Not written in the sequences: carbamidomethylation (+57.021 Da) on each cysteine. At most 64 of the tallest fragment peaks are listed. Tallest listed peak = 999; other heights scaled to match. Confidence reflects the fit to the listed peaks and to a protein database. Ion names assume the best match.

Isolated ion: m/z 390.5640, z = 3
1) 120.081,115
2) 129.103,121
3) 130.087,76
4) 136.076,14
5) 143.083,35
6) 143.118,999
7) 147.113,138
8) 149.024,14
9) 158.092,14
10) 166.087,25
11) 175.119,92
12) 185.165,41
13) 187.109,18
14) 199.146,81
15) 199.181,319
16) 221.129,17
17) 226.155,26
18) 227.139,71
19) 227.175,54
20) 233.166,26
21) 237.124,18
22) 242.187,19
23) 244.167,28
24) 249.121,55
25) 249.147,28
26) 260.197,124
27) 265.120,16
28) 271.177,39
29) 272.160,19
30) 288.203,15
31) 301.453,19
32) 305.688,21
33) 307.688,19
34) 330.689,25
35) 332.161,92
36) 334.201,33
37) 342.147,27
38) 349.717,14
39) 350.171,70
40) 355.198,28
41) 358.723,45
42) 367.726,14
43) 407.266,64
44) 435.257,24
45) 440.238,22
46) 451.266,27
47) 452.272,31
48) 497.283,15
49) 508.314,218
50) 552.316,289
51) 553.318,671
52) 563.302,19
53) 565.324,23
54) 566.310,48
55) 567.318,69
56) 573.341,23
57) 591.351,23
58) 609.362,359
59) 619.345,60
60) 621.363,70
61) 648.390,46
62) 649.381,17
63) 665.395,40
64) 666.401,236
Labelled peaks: 175.119 [y1]; 440.238 [y3]; 553.318 [y4]; 666.401 [y5]; 242.187 [b2]; 158.092 [y1-17]; 649.381 [y5-17]; 120.081 [Imm-F]
Shortlist:
1. LKDFLLQHR - high
PTMs: none | Mass error: -1.3 ppm | Matched intensity: 22% | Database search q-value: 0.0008 | Measured neutral mass: 1168.670 Da | Stretches of unproven order: L1-K2, D3-F4, Q7-H8

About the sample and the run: The material is from Danio rerio. Sample details: material: gastrointestinal tract. Protease: trypsin. Fragmentation: HCD; instrument: Q Exactive HF.